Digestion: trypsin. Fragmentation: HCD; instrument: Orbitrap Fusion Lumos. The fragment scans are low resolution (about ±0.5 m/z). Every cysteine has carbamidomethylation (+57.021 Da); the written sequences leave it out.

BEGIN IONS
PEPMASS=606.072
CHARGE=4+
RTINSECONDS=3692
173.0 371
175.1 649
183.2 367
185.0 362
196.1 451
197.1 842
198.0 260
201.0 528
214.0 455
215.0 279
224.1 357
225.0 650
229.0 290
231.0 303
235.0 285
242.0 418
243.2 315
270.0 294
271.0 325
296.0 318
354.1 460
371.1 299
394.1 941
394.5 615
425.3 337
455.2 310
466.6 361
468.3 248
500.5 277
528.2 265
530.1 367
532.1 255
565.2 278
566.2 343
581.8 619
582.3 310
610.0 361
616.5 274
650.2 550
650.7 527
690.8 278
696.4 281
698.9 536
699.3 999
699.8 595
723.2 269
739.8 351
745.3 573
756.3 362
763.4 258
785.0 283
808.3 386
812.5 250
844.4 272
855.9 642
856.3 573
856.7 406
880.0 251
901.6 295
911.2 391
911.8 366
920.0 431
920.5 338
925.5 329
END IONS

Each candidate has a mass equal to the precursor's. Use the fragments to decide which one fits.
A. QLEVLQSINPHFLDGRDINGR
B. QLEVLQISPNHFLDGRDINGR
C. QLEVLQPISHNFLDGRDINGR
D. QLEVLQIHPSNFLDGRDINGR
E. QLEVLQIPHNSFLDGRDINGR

It is A, QLEVLQSINPHFLDGRDINGR.

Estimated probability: 0.99
Fragment assignments: 175.1 -> y1, 214.0 -> a2 or y2-H2O, 242.0 -> b2, 371.1 -> b3, 581.8 -> y10^2, 650.2 -> y11^2, 699.3 -> y12^2, 756.3 -> y13^2, 812.5 -> y14^2, 855.9 -> y15^2, 920.0 -> y16^2